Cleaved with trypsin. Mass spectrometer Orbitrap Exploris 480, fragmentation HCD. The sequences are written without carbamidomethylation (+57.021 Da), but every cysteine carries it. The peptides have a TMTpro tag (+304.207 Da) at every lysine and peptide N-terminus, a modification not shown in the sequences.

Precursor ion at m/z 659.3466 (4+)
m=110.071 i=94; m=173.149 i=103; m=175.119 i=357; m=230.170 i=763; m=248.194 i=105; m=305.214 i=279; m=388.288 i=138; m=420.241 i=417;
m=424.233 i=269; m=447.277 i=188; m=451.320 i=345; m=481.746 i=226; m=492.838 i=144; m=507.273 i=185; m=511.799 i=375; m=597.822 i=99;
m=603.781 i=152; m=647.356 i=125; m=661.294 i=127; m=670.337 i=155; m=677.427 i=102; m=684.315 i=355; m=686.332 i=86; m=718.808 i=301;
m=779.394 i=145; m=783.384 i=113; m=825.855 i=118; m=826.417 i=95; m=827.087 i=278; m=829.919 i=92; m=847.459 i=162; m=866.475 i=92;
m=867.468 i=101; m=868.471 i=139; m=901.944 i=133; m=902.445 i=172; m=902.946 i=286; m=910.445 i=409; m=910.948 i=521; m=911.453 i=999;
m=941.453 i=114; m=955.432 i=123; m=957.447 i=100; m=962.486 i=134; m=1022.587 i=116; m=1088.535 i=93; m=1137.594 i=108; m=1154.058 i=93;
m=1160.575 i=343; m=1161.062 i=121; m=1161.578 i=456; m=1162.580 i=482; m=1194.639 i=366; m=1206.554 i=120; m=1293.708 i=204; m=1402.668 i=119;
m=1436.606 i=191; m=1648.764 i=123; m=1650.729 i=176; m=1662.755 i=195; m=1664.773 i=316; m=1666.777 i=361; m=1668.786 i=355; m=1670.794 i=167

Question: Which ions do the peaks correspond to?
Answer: 451.320 y1 +K, 492.838 y3++ +TK, 847.459 b5, 424.233 b5++, 962.486 b6 +D, 481.746 b6++, 1206.554 b8 +ED, 603.781 b8++, 661.294 b9++ +D, 1436.606 b10 +D, 718.808 b10++, 825.855 b12++ +VD, 305.214 intact tag

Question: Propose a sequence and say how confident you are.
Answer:
- RAAEDDEDDDVDTKK (99%)

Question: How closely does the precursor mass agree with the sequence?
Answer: -1.1 ppm, based on a calculated m/z of 659.3473.